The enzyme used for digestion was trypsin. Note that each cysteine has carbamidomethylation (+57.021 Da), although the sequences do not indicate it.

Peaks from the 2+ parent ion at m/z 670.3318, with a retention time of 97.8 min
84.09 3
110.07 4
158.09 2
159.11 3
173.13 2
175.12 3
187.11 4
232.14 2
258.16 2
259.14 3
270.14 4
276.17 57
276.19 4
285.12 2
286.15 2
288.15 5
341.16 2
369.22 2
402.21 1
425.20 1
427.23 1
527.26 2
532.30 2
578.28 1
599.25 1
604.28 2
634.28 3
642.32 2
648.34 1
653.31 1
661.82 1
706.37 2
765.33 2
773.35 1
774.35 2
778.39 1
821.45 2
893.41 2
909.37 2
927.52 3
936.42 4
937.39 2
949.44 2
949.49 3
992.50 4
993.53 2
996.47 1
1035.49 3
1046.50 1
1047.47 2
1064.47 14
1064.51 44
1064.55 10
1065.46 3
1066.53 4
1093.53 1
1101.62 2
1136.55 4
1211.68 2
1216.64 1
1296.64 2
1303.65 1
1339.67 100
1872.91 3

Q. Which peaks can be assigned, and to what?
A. y1 +R at 175.12, y2 +T at 276.17, y5 +NED at 634.28, b2 +SV at 187.11, b3 +T at 288.15, b8 at 949.49, b9 +D at 1064.51, y1-NH3 at 158.09, y2-H2O at 258.16, y2-NH3 at 259.14, y6-NH3 at 773.35, y7-NH3 at 936.42, y8-NH3 at 1035.49, y9-NH3 at 1136.55, b3-H2O at 270.14, b4-H2O at 369.22, b7-NH3 2+ at 402.21, b9-H2O at 1046.50, b9-NH3 at 1047.47, a2 at 159.11, precursor-NH3 2+ at 661.82

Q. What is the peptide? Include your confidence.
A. SVTVYRNEDTR (0.99)

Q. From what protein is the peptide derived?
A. DUF1523 family protein (B0X41_00170, A0AB36KG69, Helicobacter pylori), residues 78 to 88; the same sequence is also encoded elsewhere (other genes: 36).

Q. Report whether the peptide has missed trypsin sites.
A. The missed-cleavage count is 1, with no cut after R6.

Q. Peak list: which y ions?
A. y1, y2 and y5.

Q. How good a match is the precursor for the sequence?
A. The deviation from the calculated m/z of 670.3337 is -2.8 ppm.